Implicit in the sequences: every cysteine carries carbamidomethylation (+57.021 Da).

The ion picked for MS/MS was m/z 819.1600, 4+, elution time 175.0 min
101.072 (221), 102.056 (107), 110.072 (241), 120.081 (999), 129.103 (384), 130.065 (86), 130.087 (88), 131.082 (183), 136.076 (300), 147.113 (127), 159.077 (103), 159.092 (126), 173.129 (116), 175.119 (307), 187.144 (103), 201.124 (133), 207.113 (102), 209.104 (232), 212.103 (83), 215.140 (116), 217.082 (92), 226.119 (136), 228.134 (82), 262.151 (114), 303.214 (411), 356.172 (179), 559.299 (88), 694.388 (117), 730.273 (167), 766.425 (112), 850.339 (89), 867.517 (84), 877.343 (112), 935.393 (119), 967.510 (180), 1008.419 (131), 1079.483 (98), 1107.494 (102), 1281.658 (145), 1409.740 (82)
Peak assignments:
- 120.081: immonium F
- 303.214: y2
- 175.119: y1
- 136.076: immonium Y
- 101.072: immonium Q
- 131.082: a2
- 967.510: y7
- 1281.658: y10
- 1008.419: b8
- 694.388: y5
- 215.140: int(TL)
- 102.056: immonium E
- 159.077: b2
- 187.144: int(TL-CO)
- 1107.494: b9
- 217.082: int(SE)
- 228.134: int(QV)
- 1409.740: y11
Call: SAFECREQVVSEQTLVQSNICLYIDKR at M+1
How sure: strong, 90%
Runners-up: n/a
Backbone bonds with an ion: 9 of 26
Taxon: Homo sapiens

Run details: The sample originates from Homo sapiens. Sample details: material: peripheral blood mononuclear cells; treatment: inflammatory stimulation; extract: cytoplasmic protein fraction; method: Q Exactive, shotgun LC-MS/MS. Cleavage enzyme: trypsin. Fragmentation | HCD.